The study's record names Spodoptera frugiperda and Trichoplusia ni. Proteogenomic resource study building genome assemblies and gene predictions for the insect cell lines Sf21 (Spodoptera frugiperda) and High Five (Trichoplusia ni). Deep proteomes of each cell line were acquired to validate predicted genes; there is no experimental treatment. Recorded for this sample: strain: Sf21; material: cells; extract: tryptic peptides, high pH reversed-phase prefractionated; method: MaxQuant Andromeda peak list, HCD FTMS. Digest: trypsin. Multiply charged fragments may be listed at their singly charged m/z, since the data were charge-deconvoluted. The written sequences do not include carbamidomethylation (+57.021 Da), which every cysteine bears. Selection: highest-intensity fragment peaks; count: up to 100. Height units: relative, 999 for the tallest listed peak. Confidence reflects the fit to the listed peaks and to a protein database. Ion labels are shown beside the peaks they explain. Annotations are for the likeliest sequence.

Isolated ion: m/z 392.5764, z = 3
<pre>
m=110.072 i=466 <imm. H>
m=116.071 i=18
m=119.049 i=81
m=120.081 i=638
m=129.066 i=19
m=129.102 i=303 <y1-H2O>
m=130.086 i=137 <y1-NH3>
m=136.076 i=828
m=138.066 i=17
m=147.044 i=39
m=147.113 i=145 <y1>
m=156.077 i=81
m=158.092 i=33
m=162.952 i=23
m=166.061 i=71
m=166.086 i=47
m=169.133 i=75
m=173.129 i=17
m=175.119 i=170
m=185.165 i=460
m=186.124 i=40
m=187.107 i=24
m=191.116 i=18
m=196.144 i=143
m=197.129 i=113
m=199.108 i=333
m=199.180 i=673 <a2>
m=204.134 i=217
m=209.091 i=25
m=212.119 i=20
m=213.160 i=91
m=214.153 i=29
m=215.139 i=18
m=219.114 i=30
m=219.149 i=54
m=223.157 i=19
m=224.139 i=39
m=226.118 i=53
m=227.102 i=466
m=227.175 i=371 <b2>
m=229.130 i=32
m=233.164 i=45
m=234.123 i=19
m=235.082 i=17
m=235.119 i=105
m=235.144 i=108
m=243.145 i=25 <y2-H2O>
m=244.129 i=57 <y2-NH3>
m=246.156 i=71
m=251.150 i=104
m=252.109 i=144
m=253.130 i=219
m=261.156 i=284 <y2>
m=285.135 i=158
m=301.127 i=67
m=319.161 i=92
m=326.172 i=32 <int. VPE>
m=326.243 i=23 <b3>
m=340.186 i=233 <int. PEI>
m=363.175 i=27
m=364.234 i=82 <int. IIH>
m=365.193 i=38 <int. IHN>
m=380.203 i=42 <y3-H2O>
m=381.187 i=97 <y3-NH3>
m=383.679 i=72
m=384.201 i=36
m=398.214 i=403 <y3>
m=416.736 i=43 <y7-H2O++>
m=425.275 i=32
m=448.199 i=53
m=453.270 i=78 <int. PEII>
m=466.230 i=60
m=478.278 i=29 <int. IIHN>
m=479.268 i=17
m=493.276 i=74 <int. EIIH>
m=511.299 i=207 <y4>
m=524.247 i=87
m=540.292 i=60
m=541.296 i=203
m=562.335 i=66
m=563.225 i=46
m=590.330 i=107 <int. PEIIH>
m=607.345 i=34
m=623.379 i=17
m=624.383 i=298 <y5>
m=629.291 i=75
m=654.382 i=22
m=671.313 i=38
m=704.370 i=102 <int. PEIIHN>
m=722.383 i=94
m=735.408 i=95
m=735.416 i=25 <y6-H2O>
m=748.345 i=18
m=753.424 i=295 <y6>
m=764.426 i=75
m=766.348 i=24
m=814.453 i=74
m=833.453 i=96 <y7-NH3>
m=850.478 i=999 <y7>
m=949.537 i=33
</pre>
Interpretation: ILVPEIIHNK, probability 99%
Modified residues: none
Intensity explained: 46%
Peptide ends: one end was not made by the enzyme